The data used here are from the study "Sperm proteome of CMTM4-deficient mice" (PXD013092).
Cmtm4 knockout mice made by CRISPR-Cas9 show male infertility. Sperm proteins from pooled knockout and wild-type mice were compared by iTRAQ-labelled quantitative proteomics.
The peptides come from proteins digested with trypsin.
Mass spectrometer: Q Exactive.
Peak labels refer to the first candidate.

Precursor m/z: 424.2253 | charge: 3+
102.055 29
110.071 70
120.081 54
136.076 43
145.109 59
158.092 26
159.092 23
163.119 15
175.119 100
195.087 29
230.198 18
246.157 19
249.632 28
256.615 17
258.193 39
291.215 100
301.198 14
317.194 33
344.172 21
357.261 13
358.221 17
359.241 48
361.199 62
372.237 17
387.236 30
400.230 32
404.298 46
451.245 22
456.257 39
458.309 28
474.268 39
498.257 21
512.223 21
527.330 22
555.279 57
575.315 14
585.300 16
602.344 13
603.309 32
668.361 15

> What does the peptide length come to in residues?
9 residues.

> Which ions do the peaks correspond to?
- y1+ +R, 175.119
- y2+ +W, 361.199
- y3+ +H, 498.257
- y3++, 249.632
- y4+ +G, 555.279
- y5+ +L, 668.361
- b1+ +[iTRAQ4plex]-L, 258.193
- b2+ +E, 387.236
- b3+ +S, 474.268
- b4+ +E, 603.309
- y1-NH3+, 158.092
- y2-NH3+, 344.172
- b3-H2O+, 456.257
- b4-H2O+, 585.300
- a1+, 230.198
- a2+, 359.241
- a4+, 575.315
- int. GH, 195.087
- imm E, 102.055
- imm H, 110.071
- imm W, 159.092
- tag ion, 145.109

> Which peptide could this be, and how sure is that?
[iTRAQ4plex]-LESELGHWR (confidence 99%)

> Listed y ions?
y1, y2, y3, y4 and y5.